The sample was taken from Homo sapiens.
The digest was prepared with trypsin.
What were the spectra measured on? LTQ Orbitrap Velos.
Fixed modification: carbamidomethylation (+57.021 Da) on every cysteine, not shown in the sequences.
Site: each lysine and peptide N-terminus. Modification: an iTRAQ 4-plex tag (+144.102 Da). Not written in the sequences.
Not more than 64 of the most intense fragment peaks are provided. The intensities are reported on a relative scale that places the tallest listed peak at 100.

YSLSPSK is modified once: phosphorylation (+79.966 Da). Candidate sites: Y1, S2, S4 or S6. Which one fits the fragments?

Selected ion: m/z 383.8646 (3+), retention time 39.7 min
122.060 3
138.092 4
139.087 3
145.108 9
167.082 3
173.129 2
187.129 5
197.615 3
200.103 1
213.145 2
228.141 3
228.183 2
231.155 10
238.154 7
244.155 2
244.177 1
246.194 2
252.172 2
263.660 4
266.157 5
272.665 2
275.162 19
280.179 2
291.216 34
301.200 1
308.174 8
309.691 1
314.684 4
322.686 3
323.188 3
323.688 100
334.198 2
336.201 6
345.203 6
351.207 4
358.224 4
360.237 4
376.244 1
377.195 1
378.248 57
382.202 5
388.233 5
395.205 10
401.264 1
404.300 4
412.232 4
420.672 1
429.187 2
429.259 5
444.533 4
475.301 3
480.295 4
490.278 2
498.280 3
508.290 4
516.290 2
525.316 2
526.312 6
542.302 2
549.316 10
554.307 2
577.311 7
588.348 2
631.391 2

When tested against b2 at 395.205 and b3 at 508.290, the placement at S4 holds and the placement at S2 does not. Modification at S4 explains y3(2+) at 238.154, y2 at 378.248 and y3 at 475.301; modification at S6 does not. Looking at b1 at 308.174, b2 at 395.205 and b3 at 508.290, the match is with S4, not with Y1. So it is S4: YSLS[+79.9663]PSK.

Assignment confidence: almost certain, 98%
Labelled peaks: {"291.216": "y1", "378.248": "y2", "475.301": "y3", "238.154": "y3(2+)", "308.174": "b1", "395.205": "b2", "508.290": "b3", "360.237": "y2-H2O", "272.665": "y4-H3PO4(2+)", "377.195": "b2-H2O", "490.278": "b3-H2O", "577.311": "b4-H3PO4", "280.179": "a1", "480.295": "a3", "351.207": "prec-H3PO4(3+)", "145.108": "intact tag"}